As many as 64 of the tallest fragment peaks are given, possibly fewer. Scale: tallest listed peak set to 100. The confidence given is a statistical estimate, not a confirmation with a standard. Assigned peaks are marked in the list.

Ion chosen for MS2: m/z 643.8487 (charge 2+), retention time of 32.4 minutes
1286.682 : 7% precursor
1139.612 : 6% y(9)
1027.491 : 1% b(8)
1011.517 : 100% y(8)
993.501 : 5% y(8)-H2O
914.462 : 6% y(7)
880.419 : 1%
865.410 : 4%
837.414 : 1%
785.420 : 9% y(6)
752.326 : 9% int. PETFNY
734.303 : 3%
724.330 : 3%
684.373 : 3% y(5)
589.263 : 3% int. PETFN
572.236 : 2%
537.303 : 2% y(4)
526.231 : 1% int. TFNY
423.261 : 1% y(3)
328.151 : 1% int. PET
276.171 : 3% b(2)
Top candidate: FKPETFNYIK (very high)
Mods: none
Calculated mass: 1285.6707 Da
Precursor mass error: +9.5 ppm
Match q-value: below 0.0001
Residues whose order the peaks leave open: I9-K10

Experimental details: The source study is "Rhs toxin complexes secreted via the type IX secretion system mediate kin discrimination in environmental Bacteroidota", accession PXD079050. Sample source (organism): Chryseobacterium nematophagum. Recorded for this sample: material: culture supernatant (secreted proteins); genotype: wild type; time: overnight culture; extract: TCA precipitation. The digesting enzyme was trypsin. Instrument used: timsTOF HT.